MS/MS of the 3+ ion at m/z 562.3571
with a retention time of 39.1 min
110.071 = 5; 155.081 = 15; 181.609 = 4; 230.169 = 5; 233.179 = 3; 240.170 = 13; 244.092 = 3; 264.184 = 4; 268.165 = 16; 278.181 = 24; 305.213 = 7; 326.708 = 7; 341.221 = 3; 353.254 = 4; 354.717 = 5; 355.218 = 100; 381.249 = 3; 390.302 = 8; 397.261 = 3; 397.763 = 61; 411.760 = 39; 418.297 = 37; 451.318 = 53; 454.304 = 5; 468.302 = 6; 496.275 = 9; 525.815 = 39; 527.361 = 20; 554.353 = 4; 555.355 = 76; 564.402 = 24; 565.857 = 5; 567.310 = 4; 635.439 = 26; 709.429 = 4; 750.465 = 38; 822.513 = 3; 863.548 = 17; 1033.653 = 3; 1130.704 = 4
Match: [+304.2071]-LHPGIIDAIK[+304.2071]
Confidence: 0.99
Mods: a TMTpro tag on the N-terminus and a TMTpro tag on K10
Formula: C66[13C]14H135N15[15N]4O19
Theoretical neutral mass: 1684.0533 Da
Precursor mass error: -2.3 ppm
Share of listed intensity explained: 83%
Bonds covered: 9 of 9
Order not shown by the fragments: none
Ion assignments: 110.071: H immonium, 155.081: internal-PG, 268.165: internal-PGI, 278.181: b2++, 305.213: whole tag, 326.708: b3++, 355.218: b4++, 381.249: internal-PGII, 390.302: a1, 411.760: b5++, 418.297: b1, 451.318: y1, 468.302: b6++, 496.275: internal-PGIID, 525.815: b7++, 527.361: a2, 555.355: b2, 564.402: y2, 565.857: y8++, 567.310: internal-PGIIDA, 635.439: y3, 709.429: b4, 750.465: y4, 822.513: b5, 863.548: y5, 1033.653: y7, 1130.704: y8

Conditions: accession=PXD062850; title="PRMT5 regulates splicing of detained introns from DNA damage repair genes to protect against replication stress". The sample is from Homo sapiens. The study asks why Merkel cell carcinoma cells are sensitive to PRMT5 inhibition. Cells were treated with a PRMT5 inhibitor for 4, 8 or 12 days and profiled by multiplexed TMT proteomics, alongside CRISPR screening and transcriptome analysis of detained intron splicing. Experimental condition: material: Merkel cell carcinoma cells. The proteins were cleaved with trypsin. Spectra were recorded on Orbitrap Eclipse using HCD fragmentation.